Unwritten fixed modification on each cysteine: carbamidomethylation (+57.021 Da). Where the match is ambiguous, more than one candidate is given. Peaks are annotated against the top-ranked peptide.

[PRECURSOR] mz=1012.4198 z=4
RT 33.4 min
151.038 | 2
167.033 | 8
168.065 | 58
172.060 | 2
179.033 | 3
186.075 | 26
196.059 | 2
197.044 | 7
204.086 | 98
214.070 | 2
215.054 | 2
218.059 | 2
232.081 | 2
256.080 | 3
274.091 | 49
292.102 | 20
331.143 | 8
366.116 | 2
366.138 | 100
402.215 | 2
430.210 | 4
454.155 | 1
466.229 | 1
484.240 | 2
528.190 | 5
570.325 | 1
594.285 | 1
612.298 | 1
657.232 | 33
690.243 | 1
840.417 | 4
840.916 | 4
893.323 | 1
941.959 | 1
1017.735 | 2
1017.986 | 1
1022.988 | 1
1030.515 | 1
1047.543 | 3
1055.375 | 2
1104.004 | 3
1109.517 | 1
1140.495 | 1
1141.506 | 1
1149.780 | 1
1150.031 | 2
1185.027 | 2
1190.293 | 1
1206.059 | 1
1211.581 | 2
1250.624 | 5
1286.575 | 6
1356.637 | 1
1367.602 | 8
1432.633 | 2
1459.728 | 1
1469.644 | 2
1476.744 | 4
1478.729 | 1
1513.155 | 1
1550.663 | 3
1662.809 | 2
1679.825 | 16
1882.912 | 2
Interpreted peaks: 168.065 -> oxonium HexNAc-2H2O, 186.075 -> oxonium HexNAc-H2O, 204.086 -> oxonium HexNAc, 218.059 -> b2, 274.091 -> oxonium NeuAc-H2O, 292.102 -> oxonium NeuAc, 331.143 -> b3, 366.138 -> oxonium HexHexNAc, 402.215 -> a4, 430.210 -> b4, 528.190 -> oxonium Hex2HexNAc, 657.232 -> oxonium HexHexNAcNeuAc, 840.417 -> Y1 2+, 840.916 -> Y1 2+ isotope, 941.959 -> Y2 2+, 1022.988 -> Y3 2+, 1030.515 -> y9-NH3, 1047.543 -> y9, 1104.004 -> Y4 2+, 1185.027 -> Y5 2+, 1476.744 -> Y0, 1679.825 -> Y1, 1882.912 -> Y2
Candidate peptides:
1) CGLVPVLAENYN[Glycan:HexNAc5Hex6NeuAc2]K | good
PTMs: an N-glycan of composition HexNAc5Hex6NeuAc2 on N12; Monoisotopic mass: 4045.6489 Da; Error: +0.3 ppm; Bonds covered: 3 of 12

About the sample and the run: Sample conditions: material: plasma. Protein cleavage by trypsin. The method of fragmentation was HCD.